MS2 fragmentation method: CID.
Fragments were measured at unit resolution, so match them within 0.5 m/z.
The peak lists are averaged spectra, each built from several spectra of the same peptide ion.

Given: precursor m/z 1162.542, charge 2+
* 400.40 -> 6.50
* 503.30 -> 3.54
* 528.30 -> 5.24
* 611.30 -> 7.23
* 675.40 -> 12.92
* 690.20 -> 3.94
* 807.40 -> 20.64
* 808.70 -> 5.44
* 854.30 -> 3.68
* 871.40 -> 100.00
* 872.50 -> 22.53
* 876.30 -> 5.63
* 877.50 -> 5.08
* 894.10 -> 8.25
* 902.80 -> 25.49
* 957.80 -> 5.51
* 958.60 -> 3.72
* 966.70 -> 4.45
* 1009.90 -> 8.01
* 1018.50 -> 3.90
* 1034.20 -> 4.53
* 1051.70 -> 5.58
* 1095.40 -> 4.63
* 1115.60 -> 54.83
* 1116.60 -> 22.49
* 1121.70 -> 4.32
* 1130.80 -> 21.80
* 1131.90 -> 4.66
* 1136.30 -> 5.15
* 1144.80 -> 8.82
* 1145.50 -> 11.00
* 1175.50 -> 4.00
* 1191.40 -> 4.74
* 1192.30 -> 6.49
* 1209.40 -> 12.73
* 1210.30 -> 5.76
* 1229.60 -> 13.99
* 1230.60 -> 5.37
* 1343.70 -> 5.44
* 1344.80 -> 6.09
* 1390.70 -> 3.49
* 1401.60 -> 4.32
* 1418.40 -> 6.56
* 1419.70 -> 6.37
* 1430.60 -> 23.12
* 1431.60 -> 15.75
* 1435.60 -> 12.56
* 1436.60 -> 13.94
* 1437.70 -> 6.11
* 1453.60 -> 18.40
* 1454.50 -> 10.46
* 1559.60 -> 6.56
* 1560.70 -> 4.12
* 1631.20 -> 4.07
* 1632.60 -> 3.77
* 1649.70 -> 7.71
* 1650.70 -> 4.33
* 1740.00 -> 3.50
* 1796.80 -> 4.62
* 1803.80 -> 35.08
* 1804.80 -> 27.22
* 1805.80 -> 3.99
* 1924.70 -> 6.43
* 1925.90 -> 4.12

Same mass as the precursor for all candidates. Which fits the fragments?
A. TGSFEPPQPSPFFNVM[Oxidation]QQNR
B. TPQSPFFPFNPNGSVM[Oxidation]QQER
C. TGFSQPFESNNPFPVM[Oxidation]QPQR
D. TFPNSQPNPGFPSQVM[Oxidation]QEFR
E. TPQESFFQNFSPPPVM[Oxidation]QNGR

The answer is C, TGFSQPFESNNPFPVM[Oxidation]QPQR. Looking at matched b and y ions, we get 3 for A, 2 for B, 22 for C, 2 for D and 1 for E.

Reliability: 0.99
Ion assignments: [(503.30, "b5-H2O"), (528.30, "y4"), (675.40, "y5"), (871.40, "y7"), (872.50, "y7 13C"), (876.30, "b8-H2O"), (902.80, "y15(2+)"), (1009.90, "y17(2+)"), (1018.50, "y8"), (1095.40, "b10"), (1115.60, "y9"), (1116.60, "y9 13C"), (1191.40, "b11-H2O"), (1209.40, "b11"), (1210.30, "b11 13C"), (1229.60, "y10"), (1230.60, "y10 13C"), (1343.70, "y11"), (1430.60, "y12"), (1431.60, "y12 13C"), (1435.60, "b13-H2O"), (1436.60, "b13-NH3"), (1437.70, "b13-NH3 13C"), (1453.60, "b13"), (1454.50, "b13 13C"), (1559.60, "y13"), (1560.70, "y13 13C"), (1632.60, "b15-NH3"), (1649.70, "b15"), (1650.70, "b15 13C"), (1796.80, "b16"), (1803.80, "y15"), (1804.80, "y15 13C"), (1924.70, "b17")]